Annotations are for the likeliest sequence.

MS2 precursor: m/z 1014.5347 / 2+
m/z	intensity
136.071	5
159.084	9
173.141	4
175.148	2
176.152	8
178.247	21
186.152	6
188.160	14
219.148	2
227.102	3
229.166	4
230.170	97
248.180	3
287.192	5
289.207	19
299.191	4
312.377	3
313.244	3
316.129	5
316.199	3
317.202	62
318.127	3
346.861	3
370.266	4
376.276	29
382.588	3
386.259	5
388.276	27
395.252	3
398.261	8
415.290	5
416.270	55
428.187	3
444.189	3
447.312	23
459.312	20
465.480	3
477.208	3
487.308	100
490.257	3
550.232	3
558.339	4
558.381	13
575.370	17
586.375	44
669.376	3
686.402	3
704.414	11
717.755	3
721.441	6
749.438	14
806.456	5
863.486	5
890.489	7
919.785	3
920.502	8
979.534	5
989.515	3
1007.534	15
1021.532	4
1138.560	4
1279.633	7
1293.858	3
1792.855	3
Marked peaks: 230.170: tag ion, 289.207: a1, 316.129: int. WE, 317.202: b1, 318.127: int. MW, 376.276: y1, 388.276: a2, 398.261: b2-18, 416.270: b2, 444.189: int. WEQ, 447.312: y2, 459.312: a3, 487.308: b3, 558.339: y3-17, 558.381: a4, 575.370: y3, 586.375: b4, 686.402: y4-18, 704.414: y4, 721.441: a5, 749.438: b5, 806.456: b6, 863.486: b7, 890.489: y5, 920.502: b8, 979.534: a9, 989.515: b9-18, 1007.534: b9, 1021.532: y6, 1279.633: y10
Assignment: (+229.16)-SVAVYGGGSMWEQAK(+229.16) [99%]
PTMs: a TMT 6/10/11-plex tag on the N-terminus and a TMT 6/10/11-plex tag on K15
Calculated monoisotopic mass: 2027.0552 Da
Intensity explained: 80%
Species: Homo sapiens
Observed mass: 2027.055 Da

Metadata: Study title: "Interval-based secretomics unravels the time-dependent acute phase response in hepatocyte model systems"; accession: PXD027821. The biological source of the sample is Homo sapiens. Conditions of this sample: material: secretome (cell culture supernatant). enzyme=trypsin. Recorded on Q Exactive.